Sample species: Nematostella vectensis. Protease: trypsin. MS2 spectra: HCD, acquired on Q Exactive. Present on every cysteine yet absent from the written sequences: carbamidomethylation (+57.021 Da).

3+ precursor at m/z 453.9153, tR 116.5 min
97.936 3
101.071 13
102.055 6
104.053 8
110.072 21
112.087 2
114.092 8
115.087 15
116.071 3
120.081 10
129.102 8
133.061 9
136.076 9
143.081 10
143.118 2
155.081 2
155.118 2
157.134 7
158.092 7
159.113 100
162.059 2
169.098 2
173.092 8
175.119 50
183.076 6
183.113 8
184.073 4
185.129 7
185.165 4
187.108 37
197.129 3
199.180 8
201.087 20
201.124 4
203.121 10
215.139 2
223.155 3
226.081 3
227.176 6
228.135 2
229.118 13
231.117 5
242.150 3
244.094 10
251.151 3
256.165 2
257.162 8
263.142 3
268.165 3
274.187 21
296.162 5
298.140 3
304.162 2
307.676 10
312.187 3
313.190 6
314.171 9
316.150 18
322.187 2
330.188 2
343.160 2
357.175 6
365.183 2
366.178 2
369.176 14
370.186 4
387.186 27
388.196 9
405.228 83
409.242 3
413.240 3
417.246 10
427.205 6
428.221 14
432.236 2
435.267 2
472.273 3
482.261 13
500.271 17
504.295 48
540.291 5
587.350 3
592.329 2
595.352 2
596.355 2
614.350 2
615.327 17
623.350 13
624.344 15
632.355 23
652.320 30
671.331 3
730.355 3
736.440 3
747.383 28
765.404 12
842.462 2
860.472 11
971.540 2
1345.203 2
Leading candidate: SVEALLDQVMVR (almost certain)
Modifications: none; Elemental formula: C58H102N16O19S; Calculated monoisotopic mass: 1358.7228 Da; Intensity explained: 68%; Backbone bonds with an ion: 10 of 11; Order not fixed by the main ion series: S1-V2
Fragment matches: Imm-Q 101.071; Imm-E 102.055; Imm-M 104.053; Imm-R-NH3 112.087; AL-CO internal 157.134; y1-NH3 158.092; a2 159.113; b2-H2O 169.098; EA-CO internal 173.092; y1 175.119; EA-H2O internal 183.076; AL internal 185.129; b2 187.108; LL-CO internal 199.180; EA internal 201.087; VE-CO internal 201.124; VM-CO internal 203.121; LL internal 227.176; QV internal 228.135; VE internal 229.118; VM internal 231.117; DQ internal 244.094; y2-NH3 257.162; y2 274.187; EAL-H2O internal 296.162; b3-H2O 298.140; EAL internal 314.171; b3 316.150; DQV internal 343.160; LDQ internal 357.175; b4-H2O 369.176; b4 387.186; y3 405.228; VEAL internal 413.240; a5 472.273; b5-H2O 482.261; b5 500.271; y4 504.295; y5-NH3 615.327; y5 632.355; y6-NH3 730.355; y6 747.383; y7-H2O 842.462; y7 860.472